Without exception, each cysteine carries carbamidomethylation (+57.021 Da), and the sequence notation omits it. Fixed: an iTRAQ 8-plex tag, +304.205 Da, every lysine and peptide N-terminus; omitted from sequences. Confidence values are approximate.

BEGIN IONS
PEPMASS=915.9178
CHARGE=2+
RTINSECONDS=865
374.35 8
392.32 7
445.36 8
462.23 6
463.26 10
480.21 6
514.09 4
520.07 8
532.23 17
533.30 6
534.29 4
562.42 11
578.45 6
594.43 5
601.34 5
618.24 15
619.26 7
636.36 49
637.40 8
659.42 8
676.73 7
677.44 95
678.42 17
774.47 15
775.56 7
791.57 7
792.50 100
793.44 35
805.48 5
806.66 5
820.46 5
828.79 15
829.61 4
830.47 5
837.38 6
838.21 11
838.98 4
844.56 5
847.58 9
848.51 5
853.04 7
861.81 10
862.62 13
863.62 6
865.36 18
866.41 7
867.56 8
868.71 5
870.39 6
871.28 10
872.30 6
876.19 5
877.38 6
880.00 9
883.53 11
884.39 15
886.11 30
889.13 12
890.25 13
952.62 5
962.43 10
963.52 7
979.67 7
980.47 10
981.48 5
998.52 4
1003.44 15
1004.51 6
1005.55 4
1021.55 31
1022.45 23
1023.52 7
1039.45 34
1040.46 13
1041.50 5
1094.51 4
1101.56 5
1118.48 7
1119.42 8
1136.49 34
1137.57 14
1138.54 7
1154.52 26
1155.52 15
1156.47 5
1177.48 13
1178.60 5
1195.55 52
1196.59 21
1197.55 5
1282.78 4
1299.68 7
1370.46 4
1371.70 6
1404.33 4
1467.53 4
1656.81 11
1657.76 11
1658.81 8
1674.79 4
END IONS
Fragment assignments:
ion	m/z
b1	392.32
b2-H2O	445.36
b2	463.26
y3-NH3	532.23
y3-NH3 M+1	533.30
b3	562.42
y4	636.36
y4 M+1	637.40
b4-H2O	659.42
b4	677.44
b4 M+1	678.42
b5-H2O	774.47
b5-H2O M+1	775.56
b5	792.50
b5 M+1	793.44
y7	1039.45
y7 M+1	1040.46
y8-H2O	1136.49
y8-H2O M+1	1137.57
y8	1154.52
y8 M+1	1155.52
b8-H2O	1177.48
b8	1195.55
b8 M+1	1196.59
b11	1656.81
b11 M+1	1657.76
First choice: SAVDDCQDSW[Dioxidation]RR 0.85
Molecular formula: C66[13C]7H115N24[15N]O28S | Monoisotopic mass: 1829.8269 Da | Explained intensity: 52% | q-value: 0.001 | Observed mass: 1829.821 Da

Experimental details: Sample species: Rattus rattus. Sample conditions: material: INS-1E insulinoma cells; strain: INS-1E. Enzyme: trypsin. Instrument used: LTQ Orbitrap Velos. Fragmentation used: CID. Fragment masses are of low resolution, good to about 0.5 m/z.